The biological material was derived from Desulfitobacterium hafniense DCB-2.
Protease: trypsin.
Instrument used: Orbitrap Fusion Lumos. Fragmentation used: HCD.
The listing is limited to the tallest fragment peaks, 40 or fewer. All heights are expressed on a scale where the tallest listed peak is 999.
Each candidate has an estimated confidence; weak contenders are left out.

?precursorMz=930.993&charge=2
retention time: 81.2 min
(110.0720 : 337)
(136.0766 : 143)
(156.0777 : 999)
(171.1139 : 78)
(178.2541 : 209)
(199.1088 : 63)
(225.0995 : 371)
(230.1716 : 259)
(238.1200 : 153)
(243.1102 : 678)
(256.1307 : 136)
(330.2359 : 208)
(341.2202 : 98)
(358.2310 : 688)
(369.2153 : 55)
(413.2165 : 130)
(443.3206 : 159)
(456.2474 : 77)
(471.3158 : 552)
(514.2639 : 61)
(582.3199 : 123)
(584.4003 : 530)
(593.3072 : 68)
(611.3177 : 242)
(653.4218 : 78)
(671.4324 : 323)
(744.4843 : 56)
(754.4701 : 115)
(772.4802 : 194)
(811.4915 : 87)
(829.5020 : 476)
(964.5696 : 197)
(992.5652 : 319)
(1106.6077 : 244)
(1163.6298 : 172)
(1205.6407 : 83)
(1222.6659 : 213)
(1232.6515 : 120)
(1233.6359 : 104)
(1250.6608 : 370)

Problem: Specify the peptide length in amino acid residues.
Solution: The peptide has 16 residues.

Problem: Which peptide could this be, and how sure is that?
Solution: {"(tmt)-QILSTGYNGSPTGLSH": "99%"}

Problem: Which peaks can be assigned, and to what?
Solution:
y1	156.0777
y2	243.1102
y4	413.2165
y5	514.2639
y6	611.3177
b1	358.2310
b2	471.3158
b3	584.4003
b4	671.4324
b5	772.4802
b6	829.5020
b7	992.5652
b8	1106.6077
b9	1163.6298
b10	1250.6608
y2-H2O	225.0995
y6-H2O	593.3072
b4-H2O	653.4218
b5-H2O	754.4701
b6-H2O	811.4915
b10-H2O	1232.6515
b10-NH3	1233.6359
a1	330.2359
a2	443.3206
a5	744.4843
a7	964.5696
a10	1222.6659
internal-GL	171.1139
internal-PT	199.1088
internal-PTG-H2O	238.1200
internal-PTG	256.1307
internal-PTGL	369.2153
internal-PTGLS	456.2474
imm(H)	110.0720
imm(Y)	136.0766
intact tag	230.1716

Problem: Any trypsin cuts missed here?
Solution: Count: 0.

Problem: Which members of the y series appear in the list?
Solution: y1, y2, y4, y5 and y6.

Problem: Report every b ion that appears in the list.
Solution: b1, b2, b3, b4, b5, b6, b7, b8, b9 and b10.

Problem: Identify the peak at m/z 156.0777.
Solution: The peak at m/z 156.0777 is the ion y1, which here means the last residue (H), charge 1+.